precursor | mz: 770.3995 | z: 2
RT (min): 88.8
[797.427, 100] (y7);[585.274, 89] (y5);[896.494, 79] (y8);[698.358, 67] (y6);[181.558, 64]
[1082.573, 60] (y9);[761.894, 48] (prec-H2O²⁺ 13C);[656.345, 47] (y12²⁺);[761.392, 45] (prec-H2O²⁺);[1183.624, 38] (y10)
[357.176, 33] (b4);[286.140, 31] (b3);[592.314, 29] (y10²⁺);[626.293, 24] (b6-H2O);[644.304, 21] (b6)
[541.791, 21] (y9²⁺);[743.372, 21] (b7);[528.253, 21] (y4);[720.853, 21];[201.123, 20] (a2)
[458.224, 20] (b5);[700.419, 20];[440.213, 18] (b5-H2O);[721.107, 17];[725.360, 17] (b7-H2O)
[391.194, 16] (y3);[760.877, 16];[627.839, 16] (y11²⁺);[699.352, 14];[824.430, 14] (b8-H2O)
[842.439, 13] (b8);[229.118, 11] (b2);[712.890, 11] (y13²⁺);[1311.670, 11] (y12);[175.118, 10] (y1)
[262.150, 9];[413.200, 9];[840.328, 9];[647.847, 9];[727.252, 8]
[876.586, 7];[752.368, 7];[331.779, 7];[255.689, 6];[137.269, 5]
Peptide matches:
1. DLGATWVVLGHSER, 99%
Modifications: none
Formula: C68H106N20O21
Monoisotopic mass: 1538.7841 Da
Backbone bonds with an ion: 12 of 13
From protein: Triosephosphate isomerase (Tpi1, P17751)
Species: Mus musculus

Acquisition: The sample derives from Mus musculus. Enzymatic digestion was performed using trypsin. Setup: LTQ Orbitrap Elite, HCD.